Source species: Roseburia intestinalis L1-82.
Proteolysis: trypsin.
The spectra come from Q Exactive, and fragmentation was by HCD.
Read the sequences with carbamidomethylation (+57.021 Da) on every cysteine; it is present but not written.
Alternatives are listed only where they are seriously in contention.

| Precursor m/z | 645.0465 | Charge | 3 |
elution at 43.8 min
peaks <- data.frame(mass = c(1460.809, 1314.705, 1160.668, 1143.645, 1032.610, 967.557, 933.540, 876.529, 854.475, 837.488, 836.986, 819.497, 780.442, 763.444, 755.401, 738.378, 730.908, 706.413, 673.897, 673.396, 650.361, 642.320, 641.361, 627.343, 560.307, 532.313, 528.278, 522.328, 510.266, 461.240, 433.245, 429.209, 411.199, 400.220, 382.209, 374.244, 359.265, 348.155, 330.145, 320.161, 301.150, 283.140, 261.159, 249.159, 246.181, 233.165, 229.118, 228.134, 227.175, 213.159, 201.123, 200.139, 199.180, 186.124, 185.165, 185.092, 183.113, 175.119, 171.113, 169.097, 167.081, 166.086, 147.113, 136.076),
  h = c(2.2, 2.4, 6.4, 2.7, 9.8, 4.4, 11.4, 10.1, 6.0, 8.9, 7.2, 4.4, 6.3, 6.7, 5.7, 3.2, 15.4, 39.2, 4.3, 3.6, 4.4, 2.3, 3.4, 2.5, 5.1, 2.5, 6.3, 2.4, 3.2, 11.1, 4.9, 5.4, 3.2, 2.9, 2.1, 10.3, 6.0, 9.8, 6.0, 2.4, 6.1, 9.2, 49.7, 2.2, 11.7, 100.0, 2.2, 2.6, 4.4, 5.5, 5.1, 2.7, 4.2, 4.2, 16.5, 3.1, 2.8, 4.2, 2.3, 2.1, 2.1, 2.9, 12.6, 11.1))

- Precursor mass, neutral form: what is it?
  M = (m/z − 1.00728) × 3 = 1932.118 Da.

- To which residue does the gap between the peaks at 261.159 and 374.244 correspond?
  The distance between the peaks is 113.085, which fits the residue mass of leucine or isoleucine (L/I), 113.084.

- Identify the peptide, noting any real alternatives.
  FILVN[+0.9840]GKQVNIPSYLVK, probability 98%

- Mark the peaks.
  136.08 is Imm-Y; 147.11 is y1; 167.08 is int(PS-H2O); 185.09 is int(PS); 185.17 is int(LV-CO); 186.12 is int(GK); 199.18 is int(IL-CO); 200.14 is int(QV-CO); 213.16 is int(LV); 227.18 is int(IL); 228.13 is int(QV); 233.17 is a2; 246.18 is y2; 261.16 is b2; 301.15 is int(N[+0.9840]GK); 330.15 is int(PSY-H2O); 348.16 is int(PSY); 359.27 is y3; 374.24 is b3; 400.22 is int(VN[+0.9840]GK); 429.21 is int(N[+0.9840]GKQ); 461.24 is int(IPSY); 522.33 is y4; 560.31 is int(PSYLV); 627.34 is b6-H2O; 673.40 is y12++; 673.90 is y12++ isotope; 706.41 is y6; 730.91 is y13++; 780.44 is y14++; 819.50 is y7; 836.99 is y15++; 837.49 is y15++ isotope; 933.54 is y8; 1032.61 is y9; 1143.65 is y10-NH3; 1160.67 is y10; 1460.81 is y13

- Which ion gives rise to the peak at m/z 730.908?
  m/z 730.908 is assigned as y13++, that is, the last 13 residues (NGKQVNIPSYLVK), charge 2+.

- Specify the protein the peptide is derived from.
  Small ribosomal subunit protein uS4 (rpsD, C7GCX6), residues 113 to 129.

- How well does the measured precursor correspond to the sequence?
  The computed m/z is 645.0434; the error is therefore +4.8 ppm.

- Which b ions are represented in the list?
  b2 and b3.